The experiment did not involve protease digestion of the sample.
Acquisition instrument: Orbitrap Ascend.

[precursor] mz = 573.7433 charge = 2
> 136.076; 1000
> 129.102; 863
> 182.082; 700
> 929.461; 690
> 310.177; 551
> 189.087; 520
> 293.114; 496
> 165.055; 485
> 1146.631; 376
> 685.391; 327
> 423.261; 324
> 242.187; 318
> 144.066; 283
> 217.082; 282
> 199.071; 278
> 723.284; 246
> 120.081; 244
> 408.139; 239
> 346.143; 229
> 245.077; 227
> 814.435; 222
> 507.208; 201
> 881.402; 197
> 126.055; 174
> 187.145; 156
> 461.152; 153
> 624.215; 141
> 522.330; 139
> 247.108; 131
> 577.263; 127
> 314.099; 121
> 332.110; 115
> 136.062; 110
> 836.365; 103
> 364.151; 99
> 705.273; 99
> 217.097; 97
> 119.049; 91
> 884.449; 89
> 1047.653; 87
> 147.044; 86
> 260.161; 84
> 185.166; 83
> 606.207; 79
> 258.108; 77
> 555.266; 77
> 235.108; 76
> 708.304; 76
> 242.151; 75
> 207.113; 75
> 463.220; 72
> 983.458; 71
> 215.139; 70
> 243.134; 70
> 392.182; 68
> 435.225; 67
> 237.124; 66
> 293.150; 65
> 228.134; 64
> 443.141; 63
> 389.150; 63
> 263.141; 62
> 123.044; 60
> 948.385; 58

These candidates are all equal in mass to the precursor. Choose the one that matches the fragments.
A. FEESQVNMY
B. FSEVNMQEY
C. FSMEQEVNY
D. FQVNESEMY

(B)
How many b and y ions match? 1 for A, 7 for B, 2 for C and 1 for D.

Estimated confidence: 99%
Peaks accounted for: 182.08 -> y1 +Y, 235.11 -> b2 +FS, 364.15 -> b3 +E, 463.22 -> b4 +V, 577.26 -> b5 +N, 708.30 -> b6 +M, 836.37 -> b7 +Q, 293.11 -> y2-18, 217.10 -> b2-18, 346.14 -> b3-18, 948.39 -> b8-17, 207.11 -> a2, 435.23 -> a4, 389.15 -> int. MQE, 120.08 -> Imm-F, 136.08 -> Imm-Y
Likely also present: DTDEYVLKY/2 at m/z 573.27, with 217.08 -> b2, 310.18 -> y2, 332.11 -> b3, 423.26 -> y3, 461.15 -> b4, 522.33 -> y4, 624.22 -> b5, 685.39 -> y5, 723.28 -> b6, 814.44 -> y6, 929.46 -> y7